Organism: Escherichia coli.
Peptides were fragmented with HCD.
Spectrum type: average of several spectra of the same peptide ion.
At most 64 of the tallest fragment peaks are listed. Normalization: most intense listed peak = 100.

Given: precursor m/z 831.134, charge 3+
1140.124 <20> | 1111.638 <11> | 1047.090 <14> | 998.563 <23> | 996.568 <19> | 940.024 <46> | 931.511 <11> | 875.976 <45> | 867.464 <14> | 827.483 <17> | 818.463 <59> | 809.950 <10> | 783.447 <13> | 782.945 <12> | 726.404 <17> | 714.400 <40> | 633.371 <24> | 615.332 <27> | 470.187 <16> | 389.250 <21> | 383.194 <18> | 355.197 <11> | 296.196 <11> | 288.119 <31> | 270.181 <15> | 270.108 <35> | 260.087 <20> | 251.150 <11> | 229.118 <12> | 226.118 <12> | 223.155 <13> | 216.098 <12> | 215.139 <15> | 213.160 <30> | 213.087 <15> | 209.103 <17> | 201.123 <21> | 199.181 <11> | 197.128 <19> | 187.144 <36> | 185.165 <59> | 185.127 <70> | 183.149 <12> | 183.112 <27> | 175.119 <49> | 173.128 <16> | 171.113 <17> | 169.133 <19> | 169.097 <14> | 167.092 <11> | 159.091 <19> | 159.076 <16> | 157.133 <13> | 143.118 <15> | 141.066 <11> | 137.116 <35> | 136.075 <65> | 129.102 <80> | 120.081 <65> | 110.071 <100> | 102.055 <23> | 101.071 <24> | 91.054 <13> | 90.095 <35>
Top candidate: VLGETIKDALGEHILERVETIR (confident)
Formula: C109H187N31O35
Monoisotopic mass: 2490.3806 Da
Bonds covered: 12 of 21
Stretches of unproven order: V1-L2, G11-E12, H13-E19, T20-I21
Labelled peaks: 110.07 = immonium H, 818.46 = y14 2+, 185.17 = a2, 175.12 = y1, 940.02 = y16 2+, 875.98 = y15 2+, 270.11 = GET-H2O internal, 288.12 = GET internal, 213.16 = b2, 633.37 = y10 2+, 998.56 = y8-NH3, 102.06 = immonium E, 389.25 = y3, 1140.12 = y20 2+, 996.57 = y17 2+, 726.40 = y12 2+, 270.18 = b3, 867.46 = y15-NH3 2+, 1047.09 = y18 2+, 783.45 = y13 2+ M+1, 782.95 = y13 2+, 931.51 = y16-NH3 2+, 809.95 = y14-NH3 2+